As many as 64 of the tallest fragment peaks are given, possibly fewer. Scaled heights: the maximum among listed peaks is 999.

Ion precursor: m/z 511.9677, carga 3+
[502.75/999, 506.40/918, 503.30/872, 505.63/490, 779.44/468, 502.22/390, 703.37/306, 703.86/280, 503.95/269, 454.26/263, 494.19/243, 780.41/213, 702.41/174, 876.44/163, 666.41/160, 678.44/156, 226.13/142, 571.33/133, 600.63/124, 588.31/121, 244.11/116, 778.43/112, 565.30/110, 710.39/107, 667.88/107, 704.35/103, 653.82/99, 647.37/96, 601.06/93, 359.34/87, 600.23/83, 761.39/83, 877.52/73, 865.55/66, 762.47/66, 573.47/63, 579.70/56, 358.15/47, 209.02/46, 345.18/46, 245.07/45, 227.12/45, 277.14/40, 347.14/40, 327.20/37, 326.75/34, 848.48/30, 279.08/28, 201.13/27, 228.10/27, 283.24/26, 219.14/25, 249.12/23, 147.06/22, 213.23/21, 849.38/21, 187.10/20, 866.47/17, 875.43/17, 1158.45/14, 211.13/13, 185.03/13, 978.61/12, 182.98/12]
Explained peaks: y1 at 147.06 | y3 at 359.34 | prec-H2O 3+ at 506.40 | y5 at 573.47 | b10 2+ at 588.31 | y11 2+ at 667.88 | y6 at 702.41 | y12 2+ at 703.37 | y7-NH3 at 848.48 | y7-NH3 13C at 849.38 | y7 at 865.55 | y7 13C at 866.47 | y8 at 978.61
Peptide call: KAVKELYEVDVLK - 0.99
Modifications: none; Molecular formula: C71H120N16O21; Calculated mass: 1532.8814 Da; Matched intensity: 21%; Bond coverage: 8 of 12; Protein: Large ribosomal subunit protein uL23 (RPL25, P04456); Protein positions: 97-109; Species: Saccharomyces cerevisiae; Neutral mass: 1532.881 Da; Order not shown by the fragments: V3-E5, V9-D10, V11-L12

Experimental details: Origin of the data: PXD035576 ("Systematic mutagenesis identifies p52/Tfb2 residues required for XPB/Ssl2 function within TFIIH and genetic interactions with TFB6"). Sample organism: Saccharomyces cerevisiae. The sample: material: Rad3-protein A immunoprecipitate (TFIIH) from whole-cell extract; medium: CSM minus leucine; extract: IgG pull-down, TEV elution, trypsin digest. Enzyme: trypsin. Spectra from Orbitrap Eclipse. Expect fragment mass errors of up to 0.5 m/z.